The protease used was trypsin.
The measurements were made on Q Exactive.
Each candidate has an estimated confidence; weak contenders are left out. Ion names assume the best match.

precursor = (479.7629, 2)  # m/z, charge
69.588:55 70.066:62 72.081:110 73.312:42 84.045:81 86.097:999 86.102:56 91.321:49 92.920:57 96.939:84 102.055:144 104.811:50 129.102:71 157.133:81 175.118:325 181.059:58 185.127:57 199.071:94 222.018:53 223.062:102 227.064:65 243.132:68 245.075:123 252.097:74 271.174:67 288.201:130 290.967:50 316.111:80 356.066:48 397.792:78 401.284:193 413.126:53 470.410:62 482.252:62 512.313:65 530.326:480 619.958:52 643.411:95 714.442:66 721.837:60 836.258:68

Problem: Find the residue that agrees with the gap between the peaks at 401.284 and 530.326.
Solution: The interval measures 129.042 and matches glutamate (E), residue mass 129.043.

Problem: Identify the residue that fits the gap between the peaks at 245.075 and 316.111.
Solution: That is a gap of 71.036, so it matches alanine (A) (residue mass 71.037).

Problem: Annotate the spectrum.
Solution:
175.118	y1 +R
288.201	y2 +L
401.284	y3 +L
530.326	y4 +E
643.411	y5 +L
714.442	y6 +A
245.075	b2 +ED
316.111	b3 +A
271.174	y2-NH3
512.313	y4-H2O
227.064	b2-H2O
102.055	a1
157.133	int AL-CO
185.127	int AL
243.132	int LE
84.045	immonium E-H2O
86.097	immonium L/I

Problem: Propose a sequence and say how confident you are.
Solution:
#1 EDALELLR (0.99)

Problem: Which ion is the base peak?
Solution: The signal at m/z 86.097 corresponds to immonium L/I, namely the immonium ion of leucine or isoleucine.